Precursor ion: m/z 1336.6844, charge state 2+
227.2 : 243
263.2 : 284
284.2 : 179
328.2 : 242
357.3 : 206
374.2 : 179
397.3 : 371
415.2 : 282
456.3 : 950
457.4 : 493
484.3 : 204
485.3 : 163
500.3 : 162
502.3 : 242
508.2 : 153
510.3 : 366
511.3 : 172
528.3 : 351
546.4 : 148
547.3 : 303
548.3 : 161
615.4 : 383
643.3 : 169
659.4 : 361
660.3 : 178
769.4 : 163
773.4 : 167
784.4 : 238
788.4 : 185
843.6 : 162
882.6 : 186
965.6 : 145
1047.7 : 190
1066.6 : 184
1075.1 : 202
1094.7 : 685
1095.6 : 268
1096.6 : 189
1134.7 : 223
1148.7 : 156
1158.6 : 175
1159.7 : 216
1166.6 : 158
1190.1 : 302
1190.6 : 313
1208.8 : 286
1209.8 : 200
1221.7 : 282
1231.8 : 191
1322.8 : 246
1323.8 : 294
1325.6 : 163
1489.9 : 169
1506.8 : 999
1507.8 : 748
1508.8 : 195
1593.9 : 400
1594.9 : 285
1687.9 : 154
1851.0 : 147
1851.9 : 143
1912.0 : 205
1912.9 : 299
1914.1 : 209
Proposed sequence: IITSIMYEQSPSTSYQDILQQVK
Estimated confidence: 99%
PTMs: none
Molecular formula: C118H190N28O40S
Monoisotopic mass: 2671.3415 Da
Explained intensity: 46%
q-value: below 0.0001
From protein: Thymidylate synthase complementing protein ThyX (Nmar_0698, A9A4A5)
Taxon: Nitrosopumilus maritimus
Residues whose order the peaks leave open: E8-Q9, P11-S12, Y15-Q16, D17-I18, Q21-K23
Interpreted peaks:
374.2 → y3
502.3 → y4
615.4 → y5
843.6 → y7
1134.7 → y9
1221.7 → y10
1322.8 → y11
1506.8 → y13
1593.9 → y14
1851.0 → y16
227.2 → b2
328.2 → b3
415.2 → b4
528.3 → b5
659.4 → b6
1166.6 → b10
357.3 → y3-17
484.3 → y4-18
1489.9 → y13-17
788.4 → y14-18(2+)
397.3 → b4-18
510.3 → b5-18
1148.7 → b10-18
660.3 → b6 13C
1507.8 → y13 13C
1594.9 → y14 13C
1851.9 → y16 13C

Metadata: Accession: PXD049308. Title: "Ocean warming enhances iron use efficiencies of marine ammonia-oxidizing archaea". Species: Nitrosopumilus maritimus SCM1. Sample conditions: strain: SCM1; material: whole cells; medium: trace metal clean medium with 1 mM ammonia. Digested with trypsin. Data were collected on Orbitrap Fusion. Fragment m/z values are accurate only to about 0.5.